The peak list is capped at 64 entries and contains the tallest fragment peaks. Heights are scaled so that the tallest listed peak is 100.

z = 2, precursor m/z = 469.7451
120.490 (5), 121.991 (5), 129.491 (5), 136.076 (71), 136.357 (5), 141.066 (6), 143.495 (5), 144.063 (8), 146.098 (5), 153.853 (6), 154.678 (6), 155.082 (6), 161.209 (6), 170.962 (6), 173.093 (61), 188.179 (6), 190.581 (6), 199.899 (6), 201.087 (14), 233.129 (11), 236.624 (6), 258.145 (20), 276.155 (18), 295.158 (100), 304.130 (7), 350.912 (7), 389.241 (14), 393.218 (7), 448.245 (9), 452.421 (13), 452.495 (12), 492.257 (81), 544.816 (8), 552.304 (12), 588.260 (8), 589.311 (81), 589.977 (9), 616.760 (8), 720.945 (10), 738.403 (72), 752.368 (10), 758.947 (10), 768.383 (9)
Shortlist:
  AESVYIEK (probable, 95%)
PTMs: none | Chemical formula: C42H67N9O15 | Calculated mass: 937.4757 Da | Error: -0.0 ppm | Share of listed intensity explained: 36% | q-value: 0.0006 | Observed mass: 937.476 Da
Fragment ions: 738.40 y6; 136.08 imm. Y; 173.09 a2; 258.15 y2-H2O; 276.16 y2; 389.24 y3; 201.09 b2; 552.30 y4

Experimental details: The sample originates from Arabidopsis thaliana. The sample: strain: Col-0; extract: anti-YFP co-immunoprecipitate. The protease used was trypsin. What were the spectra measured on? Q Exactive. Processing: isotope clusters collapsed and converted to charge 1; other peaks left as measured.